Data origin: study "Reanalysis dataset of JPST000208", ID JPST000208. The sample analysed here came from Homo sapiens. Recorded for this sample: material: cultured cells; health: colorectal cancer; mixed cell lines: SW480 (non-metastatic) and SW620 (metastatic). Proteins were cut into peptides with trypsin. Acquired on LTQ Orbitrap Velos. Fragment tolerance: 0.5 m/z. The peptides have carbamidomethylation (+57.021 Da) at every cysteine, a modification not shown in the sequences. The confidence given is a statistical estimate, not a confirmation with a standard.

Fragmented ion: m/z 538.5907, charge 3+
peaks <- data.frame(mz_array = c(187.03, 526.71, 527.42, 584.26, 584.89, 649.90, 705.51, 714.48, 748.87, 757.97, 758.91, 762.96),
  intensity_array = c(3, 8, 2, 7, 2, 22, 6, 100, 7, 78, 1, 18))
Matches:
1. VSEMDSERLQYEK (confidence 90%)
Molecular formula: C67H108N18O26S | Monoisotopic mass: 1612.7403 Da | Share of listed intensity explained: 91% | Protein: Liprin-beta-1 (PPFIBP1, Q86W92) | Observed mass: 1612.750 Da
Peak labels: 187.03 (b2+); 526.71 (y8++); 584.26 (y9++); 649.90 (y10++); 705.51 (y11-H2O++); 714.48 (y11++); 748.87 (y12-H2O++); 757.97 (y12++)